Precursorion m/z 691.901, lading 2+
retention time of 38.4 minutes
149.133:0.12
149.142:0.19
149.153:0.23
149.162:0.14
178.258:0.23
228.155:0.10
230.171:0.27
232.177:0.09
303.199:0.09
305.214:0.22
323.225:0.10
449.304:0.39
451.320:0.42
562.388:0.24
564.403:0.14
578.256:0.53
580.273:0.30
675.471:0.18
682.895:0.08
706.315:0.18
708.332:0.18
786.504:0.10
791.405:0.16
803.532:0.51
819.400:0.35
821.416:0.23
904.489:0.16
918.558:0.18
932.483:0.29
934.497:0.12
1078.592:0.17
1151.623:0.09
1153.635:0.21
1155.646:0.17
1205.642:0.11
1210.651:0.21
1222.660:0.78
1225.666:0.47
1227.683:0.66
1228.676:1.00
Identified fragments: no ion series assigned
Proposed peptide: unknown

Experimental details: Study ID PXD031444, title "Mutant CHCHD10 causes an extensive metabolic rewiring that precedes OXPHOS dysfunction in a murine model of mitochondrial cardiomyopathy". The sample was obtained from Mus musculus. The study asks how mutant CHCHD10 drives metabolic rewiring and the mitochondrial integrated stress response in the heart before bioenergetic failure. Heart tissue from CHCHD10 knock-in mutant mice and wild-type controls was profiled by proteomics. Sample details: material: heart. Digested with trypsin. For these measurements the instrument was Orbitrap Fusion Lumos and fragmentation was done by HCD.